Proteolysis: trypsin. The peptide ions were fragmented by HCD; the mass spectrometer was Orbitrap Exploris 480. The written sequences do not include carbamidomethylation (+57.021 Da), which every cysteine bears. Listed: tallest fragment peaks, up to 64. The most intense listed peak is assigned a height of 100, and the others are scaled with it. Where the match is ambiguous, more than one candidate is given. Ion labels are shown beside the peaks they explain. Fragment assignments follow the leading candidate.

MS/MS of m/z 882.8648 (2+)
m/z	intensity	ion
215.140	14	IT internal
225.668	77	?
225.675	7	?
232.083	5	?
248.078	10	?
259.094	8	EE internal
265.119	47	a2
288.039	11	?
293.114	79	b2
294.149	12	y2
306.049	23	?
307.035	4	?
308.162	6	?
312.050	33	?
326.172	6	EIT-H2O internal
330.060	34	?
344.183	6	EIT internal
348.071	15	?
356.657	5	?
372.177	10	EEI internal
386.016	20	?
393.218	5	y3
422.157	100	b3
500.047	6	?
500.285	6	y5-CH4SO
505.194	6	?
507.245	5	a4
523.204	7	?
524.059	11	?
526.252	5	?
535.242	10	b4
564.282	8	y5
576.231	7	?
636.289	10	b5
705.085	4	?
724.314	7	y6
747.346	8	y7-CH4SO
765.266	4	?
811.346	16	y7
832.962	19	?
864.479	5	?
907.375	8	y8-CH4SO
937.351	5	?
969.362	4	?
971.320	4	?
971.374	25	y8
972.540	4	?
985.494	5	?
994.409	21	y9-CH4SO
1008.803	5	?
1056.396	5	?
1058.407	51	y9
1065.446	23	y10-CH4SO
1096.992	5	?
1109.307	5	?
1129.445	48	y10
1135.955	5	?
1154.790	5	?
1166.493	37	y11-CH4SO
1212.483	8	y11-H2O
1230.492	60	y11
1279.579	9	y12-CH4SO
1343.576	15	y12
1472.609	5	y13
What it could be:
- YEEITASCSCGNVM[+15.9949]K - secure, 99%
Modified residues: oxidation on M14
Molecular formula: C70H113N19O28S3
Theoretical neutral mass: 1763.7165 Da
Error: -0.8 ppm
Matched intensity: 64%
Backbone bonds with an ion: 11 of 14
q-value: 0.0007
Precursor neutral mass: 1763.715 Da
Residues the ladder does not order: Y1-E2, G11-N12, M14-K15